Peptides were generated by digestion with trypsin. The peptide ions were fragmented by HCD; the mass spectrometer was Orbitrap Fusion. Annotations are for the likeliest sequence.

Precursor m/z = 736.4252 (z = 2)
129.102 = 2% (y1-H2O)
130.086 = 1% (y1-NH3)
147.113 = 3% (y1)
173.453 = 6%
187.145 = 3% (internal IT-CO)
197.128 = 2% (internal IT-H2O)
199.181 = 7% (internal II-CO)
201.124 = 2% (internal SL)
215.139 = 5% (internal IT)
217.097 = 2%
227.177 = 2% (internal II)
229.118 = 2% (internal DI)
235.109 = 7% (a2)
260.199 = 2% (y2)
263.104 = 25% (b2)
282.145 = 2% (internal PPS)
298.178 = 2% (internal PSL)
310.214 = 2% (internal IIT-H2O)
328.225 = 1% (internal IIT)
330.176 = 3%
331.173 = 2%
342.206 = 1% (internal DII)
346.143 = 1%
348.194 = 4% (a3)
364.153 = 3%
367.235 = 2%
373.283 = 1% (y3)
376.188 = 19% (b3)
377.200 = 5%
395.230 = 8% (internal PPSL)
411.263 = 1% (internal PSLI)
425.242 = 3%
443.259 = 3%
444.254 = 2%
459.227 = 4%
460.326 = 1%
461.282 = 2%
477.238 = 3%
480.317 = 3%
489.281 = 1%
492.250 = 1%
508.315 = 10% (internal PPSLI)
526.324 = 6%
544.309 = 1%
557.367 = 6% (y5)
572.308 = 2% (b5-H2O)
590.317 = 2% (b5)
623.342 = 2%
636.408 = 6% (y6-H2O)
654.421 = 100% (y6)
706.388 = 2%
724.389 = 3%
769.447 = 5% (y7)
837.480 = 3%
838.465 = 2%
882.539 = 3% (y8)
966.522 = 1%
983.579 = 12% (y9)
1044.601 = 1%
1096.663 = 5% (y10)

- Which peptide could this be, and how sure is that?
  FDIITLDPPSLIK
Conf.: near certain, 99%